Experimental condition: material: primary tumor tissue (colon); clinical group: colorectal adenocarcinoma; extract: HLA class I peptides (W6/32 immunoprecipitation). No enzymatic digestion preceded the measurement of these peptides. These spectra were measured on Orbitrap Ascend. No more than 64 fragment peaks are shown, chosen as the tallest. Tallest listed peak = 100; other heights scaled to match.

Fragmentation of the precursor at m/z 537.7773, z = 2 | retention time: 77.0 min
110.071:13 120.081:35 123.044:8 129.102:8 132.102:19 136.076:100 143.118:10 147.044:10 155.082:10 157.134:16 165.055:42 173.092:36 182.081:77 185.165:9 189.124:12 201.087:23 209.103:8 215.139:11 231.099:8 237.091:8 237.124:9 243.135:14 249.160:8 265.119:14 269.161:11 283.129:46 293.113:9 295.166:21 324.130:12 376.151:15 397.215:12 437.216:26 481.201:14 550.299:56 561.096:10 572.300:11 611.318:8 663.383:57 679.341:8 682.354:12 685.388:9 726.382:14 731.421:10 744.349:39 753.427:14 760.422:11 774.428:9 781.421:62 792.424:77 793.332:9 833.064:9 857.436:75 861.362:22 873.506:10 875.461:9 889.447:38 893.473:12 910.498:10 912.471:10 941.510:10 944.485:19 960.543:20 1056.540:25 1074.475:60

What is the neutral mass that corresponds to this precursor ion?
1073.540 Da, found by subtracting 1.00728 from the m/z and multiplying the difference by 2.

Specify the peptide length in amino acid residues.
It contains 9 residues.

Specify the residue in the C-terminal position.
Tyrosine, Y.

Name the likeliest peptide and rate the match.
HADILLETY, probability 99%

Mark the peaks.
y1 = 182.081 | y2 = 283.129 | b2 = 209.103 | b3 = 324.130 | b4 = 437.216 | b5 = 550.299 | b6 = 663.383 | b7 = 792.424 | b8 = 893.473 | y2-H2O = 265.119 | b8-H2O = 875.461 | imm. H = 110.071 | imm. Y = 136.076